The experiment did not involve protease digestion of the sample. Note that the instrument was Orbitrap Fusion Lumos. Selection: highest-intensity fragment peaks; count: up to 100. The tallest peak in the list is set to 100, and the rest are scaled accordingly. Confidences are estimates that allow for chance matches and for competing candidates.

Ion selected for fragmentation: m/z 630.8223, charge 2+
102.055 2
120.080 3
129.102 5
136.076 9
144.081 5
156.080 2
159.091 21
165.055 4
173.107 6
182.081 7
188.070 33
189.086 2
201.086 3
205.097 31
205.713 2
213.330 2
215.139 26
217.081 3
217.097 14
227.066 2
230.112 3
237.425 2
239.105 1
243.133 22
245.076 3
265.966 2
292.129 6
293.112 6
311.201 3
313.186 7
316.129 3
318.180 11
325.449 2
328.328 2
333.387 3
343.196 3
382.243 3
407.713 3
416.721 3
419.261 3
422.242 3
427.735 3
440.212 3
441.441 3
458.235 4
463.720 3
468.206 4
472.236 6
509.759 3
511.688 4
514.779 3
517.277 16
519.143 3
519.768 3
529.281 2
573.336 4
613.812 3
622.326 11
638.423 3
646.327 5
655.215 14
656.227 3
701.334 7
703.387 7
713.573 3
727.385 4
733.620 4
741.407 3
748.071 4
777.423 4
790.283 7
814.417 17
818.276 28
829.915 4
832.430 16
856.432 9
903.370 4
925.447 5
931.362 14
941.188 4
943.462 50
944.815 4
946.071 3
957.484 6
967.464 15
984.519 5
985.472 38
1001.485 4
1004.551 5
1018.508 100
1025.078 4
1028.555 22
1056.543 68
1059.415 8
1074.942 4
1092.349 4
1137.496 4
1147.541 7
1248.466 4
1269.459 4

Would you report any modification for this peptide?
No, none to report.

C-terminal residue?
Tryptophan [W].

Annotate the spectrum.
205.097 [y1], 318.180 [y2], 703.387 [y5], 832.430 [y6], 416.721 [y6++], 1018.508 [y7], 509.759 [y7++], 1147.541 [y8], 243.133 [b2], 943.462 [b7], 472.236 [b7++], 1056.543 [b8], 529.281 [y4-H2O], 343.196 [y5-H2O++], 814.417 [y6-H2O], 407.713 [y6-H2O++], 1001.485 [y7-NH3], 925.447 [b7-H2O], 463.720 [b7-NH3++], 519.768 [b8-H2O++], 215.139 [a2], 1028.555 [a8], 230.112 [int(TQ)], 316.129 [int(EW)], 102.055 [E immonium], 159.091 [W immonium]

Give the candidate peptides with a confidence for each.
LEWERTQLW (secure, 99%)

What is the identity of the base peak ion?
The annotation at m/z 1018.508 is y7, which stands for the last 7 residues (WERTQLW), charge 1+.

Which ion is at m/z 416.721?
The m/z 416.721 peak is y6++, meaning the last 6 residues (ERTQLW), charge 2+.